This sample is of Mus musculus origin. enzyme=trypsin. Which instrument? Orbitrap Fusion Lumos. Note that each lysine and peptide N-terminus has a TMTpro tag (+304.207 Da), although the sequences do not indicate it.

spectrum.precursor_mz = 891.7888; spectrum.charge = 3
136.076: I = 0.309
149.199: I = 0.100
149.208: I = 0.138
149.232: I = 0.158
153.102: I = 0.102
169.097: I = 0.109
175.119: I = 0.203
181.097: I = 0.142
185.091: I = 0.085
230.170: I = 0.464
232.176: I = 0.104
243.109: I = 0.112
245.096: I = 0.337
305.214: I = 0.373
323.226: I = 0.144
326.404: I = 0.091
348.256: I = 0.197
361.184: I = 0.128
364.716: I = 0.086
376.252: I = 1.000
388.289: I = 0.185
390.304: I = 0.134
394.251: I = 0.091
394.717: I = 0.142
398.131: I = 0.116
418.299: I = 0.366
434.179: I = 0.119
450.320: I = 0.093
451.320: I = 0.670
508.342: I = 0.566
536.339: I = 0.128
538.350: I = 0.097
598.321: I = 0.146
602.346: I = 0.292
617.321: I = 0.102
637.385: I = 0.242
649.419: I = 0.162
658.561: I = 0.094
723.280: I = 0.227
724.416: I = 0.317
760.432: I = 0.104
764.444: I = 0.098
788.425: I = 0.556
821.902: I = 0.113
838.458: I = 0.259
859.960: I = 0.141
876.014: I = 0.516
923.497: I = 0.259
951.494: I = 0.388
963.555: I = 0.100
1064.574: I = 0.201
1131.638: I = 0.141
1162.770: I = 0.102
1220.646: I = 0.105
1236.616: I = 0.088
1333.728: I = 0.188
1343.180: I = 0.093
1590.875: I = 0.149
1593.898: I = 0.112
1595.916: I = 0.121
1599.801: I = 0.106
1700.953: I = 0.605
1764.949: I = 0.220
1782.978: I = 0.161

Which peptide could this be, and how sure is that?
APEWYIGDQNPM[Oxidation]LNSEGK (secure, 99%)

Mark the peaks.
376.252 b1 | 451.320 y1 | 508.342 y2 | 788.425 b4 | 951.494 b5 | 305.214 intact tag | 724.416 y4 | 136.076 immonium Y | 602.346 b3 | 923.497 a5 | 838.458 y5 | 637.385 y3 | 1064.574 b6 | 348.256 a1 | 598.321 y8++ | 1131.638 y8-CH4SO | 760.432 a4 | 1236.616 b8

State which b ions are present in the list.
b1, b3, b4, b5, b6 and b8.

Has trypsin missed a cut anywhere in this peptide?
No.